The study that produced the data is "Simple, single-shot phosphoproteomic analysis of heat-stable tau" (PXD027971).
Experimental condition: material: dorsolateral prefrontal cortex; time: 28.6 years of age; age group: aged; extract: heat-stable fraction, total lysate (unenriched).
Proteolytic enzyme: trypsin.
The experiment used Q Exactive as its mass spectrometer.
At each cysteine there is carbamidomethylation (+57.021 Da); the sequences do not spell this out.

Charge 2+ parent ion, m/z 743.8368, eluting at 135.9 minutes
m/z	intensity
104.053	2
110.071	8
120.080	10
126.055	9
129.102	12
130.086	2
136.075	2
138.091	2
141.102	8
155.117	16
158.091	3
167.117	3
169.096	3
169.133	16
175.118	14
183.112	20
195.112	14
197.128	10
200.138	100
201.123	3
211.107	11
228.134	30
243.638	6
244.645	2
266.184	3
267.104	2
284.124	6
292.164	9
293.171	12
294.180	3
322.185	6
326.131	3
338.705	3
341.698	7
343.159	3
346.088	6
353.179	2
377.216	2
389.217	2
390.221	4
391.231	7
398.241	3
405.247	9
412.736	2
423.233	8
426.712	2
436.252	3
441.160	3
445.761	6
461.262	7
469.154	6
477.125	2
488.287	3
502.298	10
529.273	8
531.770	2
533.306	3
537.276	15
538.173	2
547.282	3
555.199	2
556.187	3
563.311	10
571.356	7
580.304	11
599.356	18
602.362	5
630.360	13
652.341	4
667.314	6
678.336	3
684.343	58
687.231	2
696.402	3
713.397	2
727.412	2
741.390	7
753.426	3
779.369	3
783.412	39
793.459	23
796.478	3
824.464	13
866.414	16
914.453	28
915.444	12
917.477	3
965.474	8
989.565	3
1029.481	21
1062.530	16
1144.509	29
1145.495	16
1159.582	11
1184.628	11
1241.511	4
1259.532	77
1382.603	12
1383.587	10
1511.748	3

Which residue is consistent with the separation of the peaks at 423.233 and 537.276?
Gap: 114.043 | Match: asparagine (N) | Residue mass: 114.043

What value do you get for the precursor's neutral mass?
Result 1485.659 Da; calc: (m/z − 1.00728) × 2.

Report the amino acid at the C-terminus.
Arginine (R).

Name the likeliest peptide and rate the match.
NLDDDMVFNTFR (prob. 99%)

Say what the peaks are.
175.118: y1 | 322.185: y2 | 423.233: y3 | 537.276: y4 | 684.343: y5 | 783.412: y6 | 914.453: y7 | 1029.481: y8 | 1144.509: y9 | 1259.532: y10 | 228.134: b2 | 343.159: b3 | 158.091: y1-17 | 667.314: y5-17 | 1241.511: y10-18 | 211.107: b2-17 | 326.131: b3-17 | 441.160: b4-17 | 555.199: b5-18 | 556.187: b5-17 | 687.231: b6-17 | 200.138: a2 | 346.088: DDD internal | 477.125: DDDM internal | 104.053: Imm-M | 120.080: Imm-F
Looks chimeric with: PVPPPPPPPLPPPPPPLGAPPPPPPSAPPVSTDTSSLR [z=5] - 197.128: b2 | 294.180: b3 | 391.231: b4 | 488.287: b5 | 563.311: y5 | 678.336: y6 | 866.414: y8